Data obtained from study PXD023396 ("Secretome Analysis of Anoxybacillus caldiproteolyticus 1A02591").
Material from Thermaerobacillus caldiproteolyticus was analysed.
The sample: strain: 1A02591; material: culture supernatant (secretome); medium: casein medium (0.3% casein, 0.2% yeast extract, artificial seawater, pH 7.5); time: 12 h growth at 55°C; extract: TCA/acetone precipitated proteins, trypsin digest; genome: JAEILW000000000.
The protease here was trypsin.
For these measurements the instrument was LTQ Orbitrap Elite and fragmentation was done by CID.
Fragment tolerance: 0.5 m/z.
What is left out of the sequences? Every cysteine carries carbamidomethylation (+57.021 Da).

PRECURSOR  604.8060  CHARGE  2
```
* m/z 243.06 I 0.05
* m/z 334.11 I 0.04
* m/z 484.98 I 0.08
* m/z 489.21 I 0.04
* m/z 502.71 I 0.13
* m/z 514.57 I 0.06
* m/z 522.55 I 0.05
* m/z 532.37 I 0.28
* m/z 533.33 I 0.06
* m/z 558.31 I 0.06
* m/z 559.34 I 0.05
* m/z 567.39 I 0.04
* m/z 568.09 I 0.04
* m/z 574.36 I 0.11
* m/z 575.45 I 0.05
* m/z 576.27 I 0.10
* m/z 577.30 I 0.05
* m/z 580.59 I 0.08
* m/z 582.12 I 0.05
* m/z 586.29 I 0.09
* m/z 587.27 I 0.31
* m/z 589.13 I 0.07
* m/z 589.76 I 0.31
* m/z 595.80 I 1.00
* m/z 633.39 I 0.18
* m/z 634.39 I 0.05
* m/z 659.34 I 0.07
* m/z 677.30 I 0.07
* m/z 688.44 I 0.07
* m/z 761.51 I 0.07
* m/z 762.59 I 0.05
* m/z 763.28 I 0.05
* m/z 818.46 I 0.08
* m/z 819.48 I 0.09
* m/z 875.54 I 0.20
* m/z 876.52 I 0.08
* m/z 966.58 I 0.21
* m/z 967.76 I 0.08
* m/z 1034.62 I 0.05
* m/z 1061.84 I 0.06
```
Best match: GFEGGQTPLFR
Confidence: confident
Formula: C55H81N15O16 | Bond coverage: 7 of 10 | Protein's organism: Thermaerobacillus caldiproteolyticus | Order taken from the database: G1-F2, P8-F10
Fragment matches:
```
* m/z 243.06 I 0.05 <none>
* m/z 334.11 I 0.04 <b3>
* m/z 484.98 I 0.08 <none>
* m/z 489.21 I 0.04 <none>
* m/z 502.71 I 0.13 <y9++>
* m/z 514.57 I 0.06 <none>
* m/z 522.55 I 0.05 <none>
* m/z 532.37 I 0.28 <y4>
* m/z 533.33 I 0.06 <y4 13C>
* m/z 558.31 I 0.06 <b6-H2O>
* m/z 559.34 I 0.05 <none>
* m/z 567.39 I 0.04 <none>
* m/z 568.09 I 0.04 <none>
* m/z 574.36 I 0.11 <none>
* m/z 575.45 I 0.05 <none>
* m/z 576.27 I 0.10 <b6>
* m/z 577.30 I 0.05 <b6 13C>
* m/z 580.59 I 0.08 <none>
* m/z 582.12 I 0.05 <none>
* m/z 586.29 I 0.09 <none>
* m/z 587.27 I 0.31 <none>
* m/z 589.13 I 0.07 <none>
* m/z 589.76 I 0.31 <none>
* m/z 595.80 I 1.00 <precursor-H2O++>
* m/z 633.39 I 0.18 <y5>
* m/z 634.39 I 0.05 <y5 13C>
* m/z 659.34 I 0.07 <b7-H2O>
* m/z 677.30 I 0.07 <b7>
* m/z 688.44 I 0.07 <none>
* m/z 761.51 I 0.07 <y6>
* m/z 762.59 I 0.05 <none>
* m/z 763.28 I 0.05 <none>
* m/z 818.46 I 0.08 <y7>
* m/z 819.48 I 0.09 <none>
* m/z 875.54 I 0.20 <y8>
* m/z 876.52 I 0.08 <y8 13C>
* m/z 966.58 I 0.21 <none>
* m/z 967.76 I 0.08 <none>
* m/z 1034.62 I 0.05 <b10>
* m/z 1061.84 I 0.06 <none>
```